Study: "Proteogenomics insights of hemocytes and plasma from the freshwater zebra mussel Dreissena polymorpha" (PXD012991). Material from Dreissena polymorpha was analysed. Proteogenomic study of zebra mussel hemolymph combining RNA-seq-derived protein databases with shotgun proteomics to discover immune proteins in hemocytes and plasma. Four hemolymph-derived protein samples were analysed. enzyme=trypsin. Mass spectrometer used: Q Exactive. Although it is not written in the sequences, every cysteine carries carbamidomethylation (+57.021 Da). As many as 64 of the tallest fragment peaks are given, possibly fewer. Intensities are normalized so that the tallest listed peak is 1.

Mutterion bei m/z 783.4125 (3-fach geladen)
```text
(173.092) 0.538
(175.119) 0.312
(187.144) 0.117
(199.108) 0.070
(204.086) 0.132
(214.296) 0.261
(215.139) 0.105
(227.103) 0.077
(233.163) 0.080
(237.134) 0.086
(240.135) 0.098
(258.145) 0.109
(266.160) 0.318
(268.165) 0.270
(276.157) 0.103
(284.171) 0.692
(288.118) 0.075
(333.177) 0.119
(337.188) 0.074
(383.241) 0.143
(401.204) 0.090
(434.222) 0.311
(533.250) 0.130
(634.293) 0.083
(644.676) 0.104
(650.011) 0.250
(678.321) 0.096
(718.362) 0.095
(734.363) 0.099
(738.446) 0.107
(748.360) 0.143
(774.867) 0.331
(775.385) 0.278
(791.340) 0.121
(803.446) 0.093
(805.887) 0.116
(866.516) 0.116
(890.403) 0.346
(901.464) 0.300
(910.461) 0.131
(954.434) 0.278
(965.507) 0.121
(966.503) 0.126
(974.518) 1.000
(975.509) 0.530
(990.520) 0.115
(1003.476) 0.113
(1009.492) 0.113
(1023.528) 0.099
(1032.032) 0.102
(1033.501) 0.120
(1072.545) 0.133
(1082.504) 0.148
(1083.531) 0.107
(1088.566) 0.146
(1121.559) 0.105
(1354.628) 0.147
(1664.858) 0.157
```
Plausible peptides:
1. ATLDPNQREEAEKQLEIVHK - highly likely
Elemental formula: C100H166N30O35; Theoretical neutral mass: 2347.2132 Da; Bond coverage: 8 of 19; Protein: Importin N-terminal domain-containing protein (DPMN_100118, A0A9D4LGQ8); Residues the ladder does not order: A1-T2, P5-E12, L15-I17, H19-K20
Peaks accounted for: y2 +HK at 284.171; y3 +V at 383.241; y6 +LEI at 738.446; y7 +Q at 866.516; y16^2 at 974.518; y17^2 +D at 1032.032; y18^2 +L at 1088.566; b2 +AT at 173.092; b4 +LD at 401.204; b12 at 1354.628; b14^2 +KQ at 805.887; y2-18 at 266.160; y16-18^2 at 965.507; y17-17^2 at 1023.528; b3-18 at 268.165